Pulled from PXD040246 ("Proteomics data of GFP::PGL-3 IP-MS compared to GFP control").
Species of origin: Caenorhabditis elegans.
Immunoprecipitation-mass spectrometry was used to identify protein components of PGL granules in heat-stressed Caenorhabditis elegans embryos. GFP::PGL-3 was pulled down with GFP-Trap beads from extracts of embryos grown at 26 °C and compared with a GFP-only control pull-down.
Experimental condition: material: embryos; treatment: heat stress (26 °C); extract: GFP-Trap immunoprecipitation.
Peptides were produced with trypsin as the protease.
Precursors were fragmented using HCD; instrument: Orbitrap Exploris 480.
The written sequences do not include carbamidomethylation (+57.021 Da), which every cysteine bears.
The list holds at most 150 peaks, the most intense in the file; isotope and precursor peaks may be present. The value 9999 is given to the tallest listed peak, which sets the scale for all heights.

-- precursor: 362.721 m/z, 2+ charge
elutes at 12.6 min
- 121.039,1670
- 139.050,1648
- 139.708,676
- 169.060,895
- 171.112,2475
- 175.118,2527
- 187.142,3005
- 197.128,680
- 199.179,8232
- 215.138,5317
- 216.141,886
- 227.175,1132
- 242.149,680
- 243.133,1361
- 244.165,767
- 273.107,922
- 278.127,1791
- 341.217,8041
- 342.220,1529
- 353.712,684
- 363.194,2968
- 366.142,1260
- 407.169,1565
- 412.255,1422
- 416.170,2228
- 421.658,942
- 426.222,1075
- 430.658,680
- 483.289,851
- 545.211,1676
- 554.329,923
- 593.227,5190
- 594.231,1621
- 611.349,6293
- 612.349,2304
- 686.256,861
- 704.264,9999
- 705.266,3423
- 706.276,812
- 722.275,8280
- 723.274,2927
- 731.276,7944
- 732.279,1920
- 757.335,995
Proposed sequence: LGAAAPPK (firm)
Chemical formula: C33H57N9O9
Monoisotopic mass: 723.4279 Da
Share of listed intensity explained: 23%
Backbone bonds with an ion: 6 of 7
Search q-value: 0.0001
Protein: IST1 homolog (istr-1, G5ECX8)
Protein positions: 156-163
Observed mass: 723.427 Da
Order taken from the database: P7-K8
Annotation: 244.165 -> y2 +PK, 341.217 -> y3 +P, 412.255 -> y4 +A, 483.289 -> y5 +A, 554.329 -> y6 +A, 611.349 -> y7 +G, 171.112 -> b2 +LG, 242.149 -> b3 +A, 353.712 -> p-H2O 2+, 342.220 -> y3 isotope, 612.349 -> y7 isotope